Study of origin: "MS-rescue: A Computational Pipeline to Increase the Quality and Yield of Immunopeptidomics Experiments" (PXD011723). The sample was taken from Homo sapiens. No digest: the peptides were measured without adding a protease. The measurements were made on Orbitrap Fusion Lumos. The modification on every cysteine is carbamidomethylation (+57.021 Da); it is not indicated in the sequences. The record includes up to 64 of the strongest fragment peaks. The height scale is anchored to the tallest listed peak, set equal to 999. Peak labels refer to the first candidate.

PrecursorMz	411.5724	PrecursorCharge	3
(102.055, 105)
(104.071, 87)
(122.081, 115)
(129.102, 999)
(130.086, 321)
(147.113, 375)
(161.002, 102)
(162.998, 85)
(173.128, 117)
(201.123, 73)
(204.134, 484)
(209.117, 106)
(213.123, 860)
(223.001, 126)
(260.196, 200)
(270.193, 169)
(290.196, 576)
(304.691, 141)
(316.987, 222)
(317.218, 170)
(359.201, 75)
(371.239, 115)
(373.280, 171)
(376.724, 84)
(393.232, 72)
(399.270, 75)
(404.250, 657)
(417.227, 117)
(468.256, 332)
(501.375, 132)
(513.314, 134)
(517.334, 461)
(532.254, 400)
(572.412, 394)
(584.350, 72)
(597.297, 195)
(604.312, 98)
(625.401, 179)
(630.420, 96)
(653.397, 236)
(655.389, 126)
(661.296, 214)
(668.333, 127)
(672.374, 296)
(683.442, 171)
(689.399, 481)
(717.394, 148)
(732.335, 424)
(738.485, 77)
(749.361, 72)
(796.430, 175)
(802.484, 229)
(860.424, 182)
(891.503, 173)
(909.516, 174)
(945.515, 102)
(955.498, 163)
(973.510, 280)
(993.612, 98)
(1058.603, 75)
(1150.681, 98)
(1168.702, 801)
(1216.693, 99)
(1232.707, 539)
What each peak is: 147.113 -> y1 +K | 260.196 -> y2 +L | 373.280 -> y3 +I | 501.375 -> y4 +K | 572.412 -> y5 +A | 270.193 -> b2 +RL | 417.227 -> b3 +M(+15.99) | 209.117 -> b3^2 | 532.254 -> b4 +D | 661.296 -> b5 +E | 732.335 -> b6 +A | 860.424 -> b7 +K | 973.510 -> b8 +I | 129.102 -> y1-18 | 130.086 -> y1-17 | 683.442 -> y6-18 | 468.256 -> b4-64 | 597.297 -> b5-64 | 668.333 -> b6-64 | 796.430 -> b7-64 | 909.516 -> b8-64 | 955.498 -> b8-18 | 945.515 -> a8 | 1232.707 -> precursor | 102.055 -> E immonium
Candidate: RLM(+15.99)DEAKILK (confident)
Chemical formula: C53H97N15O16S
Monoisotopic mass: 1231.6958 Da
Precursor mass error: -0.4 ppm
Explained intensity: 44%
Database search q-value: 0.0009
Observed mass: 1231.695 Da
Likely co-fragmented peptide: KM(+15.99)KEALLSIGK (3+, m/z 411.91): 204.134 -> y2 | 317.218 -> y3 | 404.250 -> y4 | 517.334 -> y5 | 604.312 -> b5 | 630.420 -> y6 | 717.394 -> b6